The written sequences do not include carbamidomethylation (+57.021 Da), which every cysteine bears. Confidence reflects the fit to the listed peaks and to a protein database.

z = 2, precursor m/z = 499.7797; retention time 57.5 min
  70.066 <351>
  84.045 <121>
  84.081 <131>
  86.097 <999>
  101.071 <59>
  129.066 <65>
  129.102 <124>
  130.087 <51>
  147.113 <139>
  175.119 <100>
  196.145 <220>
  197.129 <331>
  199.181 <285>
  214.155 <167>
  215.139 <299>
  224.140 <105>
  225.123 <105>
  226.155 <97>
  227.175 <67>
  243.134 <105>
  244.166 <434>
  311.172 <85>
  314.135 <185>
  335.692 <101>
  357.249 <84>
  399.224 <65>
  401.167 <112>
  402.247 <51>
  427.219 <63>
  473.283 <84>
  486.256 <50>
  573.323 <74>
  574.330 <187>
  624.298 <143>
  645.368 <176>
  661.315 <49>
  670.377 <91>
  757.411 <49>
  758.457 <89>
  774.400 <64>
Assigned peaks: y_1 = 147.113; y_2 = 244.166; y_3 = 357.249; y_5 = 573.323; y_6 = 670.377; y_6(2+) = 335.692; y_7 = 757.411; y_1-18 = 129.102; y_1-17 = 130.087; y_2-18 = 226.155; b_2-18 = 224.140; b_2-17 = 225.123; b_3-18 = 311.172; b_6-18 = 624.298; a_1 = 101.071; a_2 = 214.155; PTD internal = 314.135; LSPT internal = 399.224; SPTD internal = 401.167; PTDL internal = 427.219; imm(P) = 70.066; imm(Q-17) = 84.045; imm(K-17) = 84.081; imm(L/I) = 86.097
Sequence: QLSPTDLPK [0.99]
PTMs: none
Calculated monoisotopic mass: 997.5444 Da
Error: +0.4 ppm
Intensity explained: 64%
Bonds covered: 6 of 8
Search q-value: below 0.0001
Observed mass: 997.545 Da

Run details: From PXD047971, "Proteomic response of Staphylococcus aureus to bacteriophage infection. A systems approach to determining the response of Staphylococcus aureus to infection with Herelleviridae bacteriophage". The sample was taken from Staphylococcus aureus. The sample: strain: SA191REV (sequence type 239); material: cells; medium: LB. Digest: trypsin. The measurements were made on Q Exactive HF.